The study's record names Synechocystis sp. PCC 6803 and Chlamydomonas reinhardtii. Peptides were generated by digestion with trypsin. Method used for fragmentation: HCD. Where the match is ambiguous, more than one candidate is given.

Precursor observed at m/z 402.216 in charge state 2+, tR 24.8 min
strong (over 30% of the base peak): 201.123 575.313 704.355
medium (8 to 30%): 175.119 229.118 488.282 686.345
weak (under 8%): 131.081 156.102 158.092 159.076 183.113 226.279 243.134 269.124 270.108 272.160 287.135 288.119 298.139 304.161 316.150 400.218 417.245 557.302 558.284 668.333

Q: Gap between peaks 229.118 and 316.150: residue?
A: gap=87.032; residue=serine (S); residue mass=87.032

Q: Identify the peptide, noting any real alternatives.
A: {"VESAIER": "almost certain"}

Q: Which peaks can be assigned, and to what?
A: {"175.119": "y_1", "304.161": "y_2", "417.245": "y_3", "488.282": "y_4", "575.313": "y_5", "704.355": "y_6", "229.118": "b_2", "316.150": "b_3", "158.092": "y_1-NH3", "287.135": "y_2-NH3", "400.218": "y_3-NH3", "557.302": "y_5-H2O", "558.284": "y_5-NH3", "686.345": "y_6-H2O", "298.139": "b_3-H2O", "201.123": "a_2", "131.081": "int(SA-CO)", "159.076": "int(SA)", "243.134": "int(IE)", "270.108": "int(ESA-H2O)", "272.160": "int(SAI)", "288.119": "int(ESA)"}